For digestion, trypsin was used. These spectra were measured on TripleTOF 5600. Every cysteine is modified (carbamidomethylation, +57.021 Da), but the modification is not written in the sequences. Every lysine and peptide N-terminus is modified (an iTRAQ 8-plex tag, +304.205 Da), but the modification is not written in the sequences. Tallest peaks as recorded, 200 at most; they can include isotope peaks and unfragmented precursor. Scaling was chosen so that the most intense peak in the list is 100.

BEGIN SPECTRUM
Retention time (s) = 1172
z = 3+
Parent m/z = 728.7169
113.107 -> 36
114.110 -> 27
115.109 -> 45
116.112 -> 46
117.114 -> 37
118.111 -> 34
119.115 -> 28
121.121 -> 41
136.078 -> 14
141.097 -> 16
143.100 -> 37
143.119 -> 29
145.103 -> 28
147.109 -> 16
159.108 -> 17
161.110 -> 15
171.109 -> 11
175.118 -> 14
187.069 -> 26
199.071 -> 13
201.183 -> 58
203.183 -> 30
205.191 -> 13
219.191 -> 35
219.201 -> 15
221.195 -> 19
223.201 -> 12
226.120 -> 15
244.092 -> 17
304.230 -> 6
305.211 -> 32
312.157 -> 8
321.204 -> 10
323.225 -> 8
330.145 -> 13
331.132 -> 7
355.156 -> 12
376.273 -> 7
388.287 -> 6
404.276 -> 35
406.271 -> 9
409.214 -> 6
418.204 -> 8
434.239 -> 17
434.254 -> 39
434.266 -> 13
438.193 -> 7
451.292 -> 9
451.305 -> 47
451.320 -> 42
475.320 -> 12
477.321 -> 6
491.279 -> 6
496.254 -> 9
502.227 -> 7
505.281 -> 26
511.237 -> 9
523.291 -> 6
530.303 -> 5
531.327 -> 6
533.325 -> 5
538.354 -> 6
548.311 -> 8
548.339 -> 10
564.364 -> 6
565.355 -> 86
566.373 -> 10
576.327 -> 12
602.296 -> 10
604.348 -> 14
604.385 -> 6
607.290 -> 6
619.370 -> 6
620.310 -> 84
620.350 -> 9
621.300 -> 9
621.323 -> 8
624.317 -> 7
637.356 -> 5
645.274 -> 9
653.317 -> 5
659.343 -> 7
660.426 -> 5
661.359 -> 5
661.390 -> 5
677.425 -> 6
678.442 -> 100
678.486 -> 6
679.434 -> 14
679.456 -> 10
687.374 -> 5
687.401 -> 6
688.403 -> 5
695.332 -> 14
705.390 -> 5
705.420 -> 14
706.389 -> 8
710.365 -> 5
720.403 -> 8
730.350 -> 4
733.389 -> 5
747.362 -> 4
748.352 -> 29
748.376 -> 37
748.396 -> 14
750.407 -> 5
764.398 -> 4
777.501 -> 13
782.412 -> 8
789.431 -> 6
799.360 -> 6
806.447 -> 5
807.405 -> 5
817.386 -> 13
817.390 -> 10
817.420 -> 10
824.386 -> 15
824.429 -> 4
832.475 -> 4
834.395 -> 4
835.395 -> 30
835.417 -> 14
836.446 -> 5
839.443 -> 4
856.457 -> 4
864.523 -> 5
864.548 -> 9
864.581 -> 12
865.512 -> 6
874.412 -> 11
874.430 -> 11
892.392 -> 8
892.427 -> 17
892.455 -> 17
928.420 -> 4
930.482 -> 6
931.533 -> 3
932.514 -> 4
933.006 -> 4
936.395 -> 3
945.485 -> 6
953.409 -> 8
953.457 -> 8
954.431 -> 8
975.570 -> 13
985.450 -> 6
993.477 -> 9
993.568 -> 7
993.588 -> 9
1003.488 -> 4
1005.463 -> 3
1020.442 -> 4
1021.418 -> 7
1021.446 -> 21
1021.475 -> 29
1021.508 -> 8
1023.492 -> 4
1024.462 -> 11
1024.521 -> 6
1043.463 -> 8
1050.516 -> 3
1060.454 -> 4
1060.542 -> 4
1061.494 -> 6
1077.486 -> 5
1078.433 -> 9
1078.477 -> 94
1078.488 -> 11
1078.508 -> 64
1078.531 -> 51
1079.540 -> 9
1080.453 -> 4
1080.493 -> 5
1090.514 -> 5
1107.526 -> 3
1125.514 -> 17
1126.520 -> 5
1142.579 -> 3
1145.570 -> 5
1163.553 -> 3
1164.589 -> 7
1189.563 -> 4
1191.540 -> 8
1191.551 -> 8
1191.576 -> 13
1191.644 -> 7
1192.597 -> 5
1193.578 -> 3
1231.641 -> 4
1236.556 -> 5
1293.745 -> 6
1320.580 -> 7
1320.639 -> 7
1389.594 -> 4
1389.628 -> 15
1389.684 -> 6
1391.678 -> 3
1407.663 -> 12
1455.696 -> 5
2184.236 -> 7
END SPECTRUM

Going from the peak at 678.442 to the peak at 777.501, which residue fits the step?
Measured gap 99.059 versus residue mass 99.068: a match to valine (V).

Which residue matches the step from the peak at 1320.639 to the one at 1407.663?
Gap: 87.024 | Match: serine (S) | Residue mass: 87.032

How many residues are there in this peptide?
A total of 15 residues.

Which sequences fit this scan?
EADQSGEGIESVINK (99%)

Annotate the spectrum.
reporter 113.107, reporter 114.110, reporter 115.109, reporter 116.112, reporter 117.114, reporter 118.111, reporter 119.115, reporter 121.121, int. GEG 244.092, intact tag 305.211, b1 434.254, y1 451.320, b2 505.281, y2-NH3 548.339, y2 565.355, b3-H2O 602.296, b3 620.310, y3 678.442, b4 748.376, y4 777.501, b5-H2O 817.390, b5 835.417, y5 864.548, b6-H2O 874.412, b6 892.427, y6-H2O 975.570, a7 993.477, y6 993.588, b7 1021.475, b8 1078.488, b9 1191.576, b10 1320.639, b11-H2O 1389.628, b11 1407.663

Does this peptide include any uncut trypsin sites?
It has none.

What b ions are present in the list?
b1, b2, b3, b4, b5, b6, b7, b8, b9, b10 and b11.

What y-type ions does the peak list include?
y1, y2, y3, y4, y5 and y6.